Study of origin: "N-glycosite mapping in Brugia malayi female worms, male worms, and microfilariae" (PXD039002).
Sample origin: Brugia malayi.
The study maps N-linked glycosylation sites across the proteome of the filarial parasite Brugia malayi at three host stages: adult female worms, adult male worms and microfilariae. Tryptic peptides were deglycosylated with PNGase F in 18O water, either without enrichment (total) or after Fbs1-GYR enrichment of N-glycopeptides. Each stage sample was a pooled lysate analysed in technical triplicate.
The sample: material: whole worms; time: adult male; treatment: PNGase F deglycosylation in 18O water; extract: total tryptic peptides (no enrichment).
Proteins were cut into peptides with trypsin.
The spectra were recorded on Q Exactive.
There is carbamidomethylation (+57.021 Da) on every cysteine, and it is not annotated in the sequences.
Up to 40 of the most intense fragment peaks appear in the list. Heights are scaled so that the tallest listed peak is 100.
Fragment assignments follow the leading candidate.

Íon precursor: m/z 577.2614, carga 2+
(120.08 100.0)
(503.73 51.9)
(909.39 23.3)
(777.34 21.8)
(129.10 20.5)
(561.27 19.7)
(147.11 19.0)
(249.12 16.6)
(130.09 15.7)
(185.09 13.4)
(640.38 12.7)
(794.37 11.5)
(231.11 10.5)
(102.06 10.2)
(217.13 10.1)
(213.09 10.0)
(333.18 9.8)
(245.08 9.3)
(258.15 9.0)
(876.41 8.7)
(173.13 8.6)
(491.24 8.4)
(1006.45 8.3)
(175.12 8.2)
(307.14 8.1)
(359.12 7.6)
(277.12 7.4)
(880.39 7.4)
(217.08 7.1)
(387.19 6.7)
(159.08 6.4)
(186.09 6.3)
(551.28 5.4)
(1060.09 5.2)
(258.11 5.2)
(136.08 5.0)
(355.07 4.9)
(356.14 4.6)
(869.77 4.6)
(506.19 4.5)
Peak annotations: y1 at 147.11, y4 at 551.28, y6 at 794.37, y7 at 909.39, y8 at 1006.45, y8^2+ at 503.73, y1-H2O at 129.10, y1-NH3 at 130.09, y2-H2O at 258.15, y3-NH3 at 387.19, y6-NH3 at 777.34, a2 at 217.13, internal PD-CO at 185.09, internal PD at 213.09, internal DE-CO at 217.08, internal DE at 245.08, internal QE at 258.11, internal DEN at 359.12, internal DENF at 506.19, immonium E at 102.06, immonium F at 120.08
Candidate sequences:
1. FPDENFQEK (confident)
Bond coverage: 5 of 8
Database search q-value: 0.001
Observed mass: 1152.508 Da
Order not fixed by the main ion series: E4-N5, F6-E8